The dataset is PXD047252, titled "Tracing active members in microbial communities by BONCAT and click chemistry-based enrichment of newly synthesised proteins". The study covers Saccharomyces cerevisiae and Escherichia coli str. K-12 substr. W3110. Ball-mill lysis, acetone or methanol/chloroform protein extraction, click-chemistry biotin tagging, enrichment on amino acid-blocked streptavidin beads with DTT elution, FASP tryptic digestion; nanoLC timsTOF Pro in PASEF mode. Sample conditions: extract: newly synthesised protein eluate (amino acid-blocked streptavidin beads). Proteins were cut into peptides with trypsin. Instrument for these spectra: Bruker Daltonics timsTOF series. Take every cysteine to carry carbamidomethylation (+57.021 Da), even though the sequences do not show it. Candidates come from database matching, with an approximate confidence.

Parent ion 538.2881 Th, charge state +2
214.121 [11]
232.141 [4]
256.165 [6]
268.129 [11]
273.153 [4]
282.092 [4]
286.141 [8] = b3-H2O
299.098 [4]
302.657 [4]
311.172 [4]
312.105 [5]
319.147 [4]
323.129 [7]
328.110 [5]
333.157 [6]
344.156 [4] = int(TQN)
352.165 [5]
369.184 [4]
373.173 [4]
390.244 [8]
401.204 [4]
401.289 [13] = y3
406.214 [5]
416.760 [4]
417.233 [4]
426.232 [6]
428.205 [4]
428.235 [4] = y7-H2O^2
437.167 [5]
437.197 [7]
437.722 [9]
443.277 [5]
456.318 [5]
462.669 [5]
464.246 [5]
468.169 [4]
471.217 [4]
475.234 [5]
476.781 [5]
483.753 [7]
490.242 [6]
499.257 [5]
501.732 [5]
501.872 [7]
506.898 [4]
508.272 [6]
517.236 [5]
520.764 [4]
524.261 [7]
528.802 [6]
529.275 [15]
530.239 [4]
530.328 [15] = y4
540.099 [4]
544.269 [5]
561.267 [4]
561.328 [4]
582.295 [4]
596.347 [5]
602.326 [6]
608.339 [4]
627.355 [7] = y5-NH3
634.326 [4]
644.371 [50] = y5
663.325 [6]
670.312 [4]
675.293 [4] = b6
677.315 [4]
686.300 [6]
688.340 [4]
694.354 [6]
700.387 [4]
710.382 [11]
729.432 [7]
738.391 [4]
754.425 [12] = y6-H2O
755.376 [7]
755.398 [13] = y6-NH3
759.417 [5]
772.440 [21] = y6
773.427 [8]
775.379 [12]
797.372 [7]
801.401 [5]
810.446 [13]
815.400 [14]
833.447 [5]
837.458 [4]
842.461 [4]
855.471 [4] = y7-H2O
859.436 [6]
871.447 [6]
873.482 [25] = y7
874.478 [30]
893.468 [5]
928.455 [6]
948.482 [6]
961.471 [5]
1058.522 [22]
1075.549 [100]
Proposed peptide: TTTQNEILR - 0.99
Elemental formula: C44H78N14O17
Cleavages seen: 5 of 8
Order not fixed by the main ion series: I7-R9